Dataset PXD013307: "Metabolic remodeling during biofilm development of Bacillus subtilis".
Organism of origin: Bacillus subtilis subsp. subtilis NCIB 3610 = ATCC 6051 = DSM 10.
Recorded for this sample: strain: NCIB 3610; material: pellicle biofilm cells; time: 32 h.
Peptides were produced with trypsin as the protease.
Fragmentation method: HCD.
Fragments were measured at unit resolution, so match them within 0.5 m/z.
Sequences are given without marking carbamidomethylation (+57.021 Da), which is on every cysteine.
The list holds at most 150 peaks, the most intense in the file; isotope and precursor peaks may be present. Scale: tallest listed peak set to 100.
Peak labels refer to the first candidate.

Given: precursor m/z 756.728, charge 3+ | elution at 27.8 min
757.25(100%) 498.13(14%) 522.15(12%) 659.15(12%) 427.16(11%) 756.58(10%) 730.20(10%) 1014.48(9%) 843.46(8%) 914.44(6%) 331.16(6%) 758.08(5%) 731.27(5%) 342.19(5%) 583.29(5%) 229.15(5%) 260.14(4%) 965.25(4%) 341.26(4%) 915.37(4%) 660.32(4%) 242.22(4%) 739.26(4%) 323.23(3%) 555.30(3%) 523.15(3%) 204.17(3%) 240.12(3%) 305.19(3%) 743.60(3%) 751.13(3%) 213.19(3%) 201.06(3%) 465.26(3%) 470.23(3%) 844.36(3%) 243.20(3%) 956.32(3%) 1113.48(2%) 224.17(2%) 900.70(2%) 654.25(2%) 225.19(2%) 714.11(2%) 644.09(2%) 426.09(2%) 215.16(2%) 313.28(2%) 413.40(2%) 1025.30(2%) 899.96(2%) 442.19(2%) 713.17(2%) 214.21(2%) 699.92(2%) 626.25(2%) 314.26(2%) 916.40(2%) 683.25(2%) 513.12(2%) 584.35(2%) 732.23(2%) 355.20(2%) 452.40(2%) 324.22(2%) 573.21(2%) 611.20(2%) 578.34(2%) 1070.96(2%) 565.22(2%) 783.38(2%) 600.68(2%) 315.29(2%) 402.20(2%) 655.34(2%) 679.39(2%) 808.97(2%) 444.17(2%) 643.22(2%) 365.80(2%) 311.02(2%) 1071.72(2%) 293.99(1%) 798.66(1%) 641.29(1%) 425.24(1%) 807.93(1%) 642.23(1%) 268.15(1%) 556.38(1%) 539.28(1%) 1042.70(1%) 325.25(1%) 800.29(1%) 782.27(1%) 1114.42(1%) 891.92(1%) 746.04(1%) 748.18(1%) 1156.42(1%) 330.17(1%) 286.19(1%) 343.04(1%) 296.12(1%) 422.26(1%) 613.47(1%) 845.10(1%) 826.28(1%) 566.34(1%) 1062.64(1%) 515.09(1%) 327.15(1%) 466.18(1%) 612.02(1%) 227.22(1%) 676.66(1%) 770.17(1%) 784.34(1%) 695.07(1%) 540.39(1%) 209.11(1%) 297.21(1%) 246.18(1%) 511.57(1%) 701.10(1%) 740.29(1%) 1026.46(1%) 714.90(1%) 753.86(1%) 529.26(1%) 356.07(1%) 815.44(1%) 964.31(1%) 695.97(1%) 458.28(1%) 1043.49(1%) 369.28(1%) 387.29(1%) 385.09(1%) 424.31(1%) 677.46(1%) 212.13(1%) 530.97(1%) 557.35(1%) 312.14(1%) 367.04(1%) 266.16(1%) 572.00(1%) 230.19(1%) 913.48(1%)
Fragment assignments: y2 204.17, y3 305.19, y4 465.26, y5 522.15, y6 659.15, y7 730.20, y9 914.44, y11 1113.48, y13 2+ 679.39, y14 2+ 743.60, y15 2+ 807.93, y17 2+ 899.96, y19 2+ 1014.48, b2 242.22, b3 341.26, b4 470.23, b5 583.29, b6 654.25, b7 783.38, b10 2+ 578.34, b14 2+ 770.17, b3-H2O 323.23, y8 or y16 2+ 843.46, y5 13C 523.15, b5 13C 584.35, y6 13C 660.32, y7 13C 731.27, y9 13C 915.37, y11 13C 1114.42
ID: KLVEIAEKEDAQAIAHGCTGK - 99%
Mods: only the fixed ones; Chemical formula: C96H162N28O33S; Calculated mass: 2267.1580 Da; Backbone bonds with an ion: 15 of 20; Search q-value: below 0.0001; Protein: Argininosuccinate synthase (argG, O34347); Location: 101-121; Organism: Bacillus subtilis; Measured neutral mass: 2267.162 Da; Order not fixed by the main ion series: K1-L2, E9-D10, A11-Q12, A13-I14, G20-K21